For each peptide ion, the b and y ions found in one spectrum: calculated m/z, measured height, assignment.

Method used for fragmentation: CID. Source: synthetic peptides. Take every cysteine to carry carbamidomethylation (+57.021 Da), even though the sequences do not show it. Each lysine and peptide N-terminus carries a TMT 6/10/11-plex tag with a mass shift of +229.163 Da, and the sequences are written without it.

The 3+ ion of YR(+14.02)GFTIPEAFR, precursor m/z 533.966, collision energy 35
175.119 7 y1
261.637 2 y4 2+
282.179 5 b2 2+
310.164 16 y5 2+
310.690 6 b3 2+
322.187 1 y2
384.224 3 b4 2+
393.224 24 y3
393.234 6 b1
417.229 4 y7 2+
434.748 16 b5 2+
490.764 3 y8 2+
491.290 18 b6 2+
519.274 100 y9 2+
522.267 8 y4
539.816 2 b7 2+
604.333 44 y10 2+
604.337 45 b8 2+
619.320 100 y5
620.372 9 b3
639.856 29 b9 2+
713.390 22 b10 2+
732.404 5 y6
833.452 2 y7
868.488 4 b5
980.520 1 y8
981.572 9 b6
1037.542 3 y9
1278.704 2 b9

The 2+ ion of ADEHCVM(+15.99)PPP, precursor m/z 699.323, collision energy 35
213.123 8 y2
310.176 52 y3
416.234 3 b2
421.687 1 b5 2+
457.212 5 y4
471.221 4 b6 2+
545.277 24 b3
593.265 11 b8 2+
641.792 8 b9 2+
682.336 3 b4
842.366 2 b5
941.435 10 b6
1088.470 100 b7
1185.523 1 b8

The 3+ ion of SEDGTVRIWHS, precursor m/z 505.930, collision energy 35
243.109 7 y2
446.245 21 b2
478.259 79 y8 2+
487.759 17 b7 2+
535.773 7 y9 2+
544.301 24 b8 2+
561.272 100 b3
618.293 3 b4
637.341 59 b9 2+
705.870 14 b10 2+
719.341 7 b5

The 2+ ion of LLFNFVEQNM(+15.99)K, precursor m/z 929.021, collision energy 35
343.254 57 b1
376.276 34 y1
456.338 89 b2
523.311 16 y2
603.407 77 b3
637.354 34 y3
701.355 52 y9 2+
717.450 77 b4
757.897 2 y10 2+
765.413 70 y4
864.518 95 b5
894.455 70 y5
963.586 82 b6
993.524 52 y6
1092.629 100 b7
1140.592 32 y7
1220.688 48 b8
1254.635 64 y8
1334.731 36 b9
1401.703 70 y9
1481.766 16 b10
1514.787 66 y10

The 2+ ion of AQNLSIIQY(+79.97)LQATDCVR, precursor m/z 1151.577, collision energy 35
429.266 15 b2
434.218 70 y3
543.309 42 b3
549.245 25 y4
650.293 36 y5
656.393 66 b4
667.284 5 y10 2+
721.330 55 y6
723.826 5 y11 2+
743.425 74 b5
780.368 2 y12 2+
849.388 33 y7
856.509 95 b6
880.426 3 y14 2+
937.448 4 y15 2+
962.472 41 y8
969.593 79 b7
1001.477 6 y16 2+
1097.652 67 b8
1205.502 29 y9
1333.561 7 y10
1340.681 27 b9
1446.645 100 y11
1453.765 30 b10
1559.729 31 y12
1581.824 40 b11
1646.761 74 y13
1652.861 31 b12
1753.909 5 b13
1759.845 12 y14
1868.936 45 b14
1873.888 15 y15

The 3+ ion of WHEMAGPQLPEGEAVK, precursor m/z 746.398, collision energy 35
376.276 15 y1
442.718 1 b5 2+
471.229 5 b6 2+
475.344 13 y2
479.774 30 y7 2+
519.755 2 b7 2+
536.316 6 y8 2+
546.381 13 y3
553.308 1 b2
583.784 51 b8 2+
640.326 100 b9 2+
648.872 8 y10 2+
675.424 6 y4
677.382 7 y11 2+
682.351 3 b3
688.853 2 b10 2+
712.901 4 y12 2+
732.445 12 y5
753.374 1 b11 2+
781.885 4 b12 2+
813.392 4 b4
846.406 14 b13 2+
861.488 5 y6
881.925 22 b14 2+
884.429 8 b5
931.459 26 b15 2+
941.450 8 b6
958.541 83 y7
1071.625 3 y8
1166.561 4 b8
1279.646 19 b9